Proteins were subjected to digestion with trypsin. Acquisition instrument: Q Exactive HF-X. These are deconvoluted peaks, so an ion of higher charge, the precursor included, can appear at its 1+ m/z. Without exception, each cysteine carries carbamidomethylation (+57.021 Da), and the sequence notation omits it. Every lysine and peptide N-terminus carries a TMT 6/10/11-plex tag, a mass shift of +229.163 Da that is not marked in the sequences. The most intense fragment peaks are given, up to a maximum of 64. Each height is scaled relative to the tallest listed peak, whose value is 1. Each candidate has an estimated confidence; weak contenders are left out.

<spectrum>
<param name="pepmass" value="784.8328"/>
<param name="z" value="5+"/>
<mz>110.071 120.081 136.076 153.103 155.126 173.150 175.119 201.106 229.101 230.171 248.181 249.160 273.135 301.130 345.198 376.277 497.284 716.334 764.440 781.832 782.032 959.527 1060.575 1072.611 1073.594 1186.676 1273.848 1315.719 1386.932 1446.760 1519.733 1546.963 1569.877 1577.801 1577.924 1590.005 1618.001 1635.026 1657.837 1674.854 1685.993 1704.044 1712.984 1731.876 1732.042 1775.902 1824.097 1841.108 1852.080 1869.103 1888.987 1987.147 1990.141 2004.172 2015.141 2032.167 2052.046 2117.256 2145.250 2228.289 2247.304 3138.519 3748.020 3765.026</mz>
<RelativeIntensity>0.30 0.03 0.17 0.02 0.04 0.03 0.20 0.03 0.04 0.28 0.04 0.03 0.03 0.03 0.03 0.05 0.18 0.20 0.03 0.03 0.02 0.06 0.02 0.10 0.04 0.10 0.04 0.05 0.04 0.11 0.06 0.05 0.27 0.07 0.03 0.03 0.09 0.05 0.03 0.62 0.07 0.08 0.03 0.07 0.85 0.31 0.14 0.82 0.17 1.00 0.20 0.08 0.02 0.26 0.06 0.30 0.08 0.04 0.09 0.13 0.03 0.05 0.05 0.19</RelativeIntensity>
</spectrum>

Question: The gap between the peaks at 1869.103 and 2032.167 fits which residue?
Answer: The observed gap, 163.064, agrees with the residue mass of tyrosine (Y), 163.063.

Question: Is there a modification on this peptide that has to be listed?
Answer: No modification to report.

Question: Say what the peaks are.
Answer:
175.12  y1+
716.33  y7+
1073.59  y8+
1186.68  y9+
1315.72  y10+
1446.76  y11+
1577.80  y12+
1674.85  y13+
1775.90  y14+
1888.99  y15+
2052.05  y16+
345.20  b1+
1273.85  b5+
1386.93  b6+
1546.96  b7+
1618.00  b8+
1732.04  b9+
1869.10  b10+
2032.17  b11+
2145.25  b12+
1657.84  y13-NH3+
1852.08  b10-NH3+
2015.14  b11-NH3+
2228.29  b13-H2O+
1590.01  a8+
1704.04  a9+
1841.11  a10+
2004.17  a11+
2117.26  a12+
201.11  internal-PM-CO
229.10  internal-PM
273.14  internal-HY-CO
301.13  internal-HY
959.53  internal-PMMELK
110.07  imm H
136.08  imm Y
230.17  whole tag

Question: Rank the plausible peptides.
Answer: DKTLKICANHYITPMMELKPNAGSDR
Conf.: 0.99

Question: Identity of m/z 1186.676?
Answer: The peak at m/z 1186.676 comes from y9+, that is, the last 9 residues (LKPNAGSDR), charge 1+.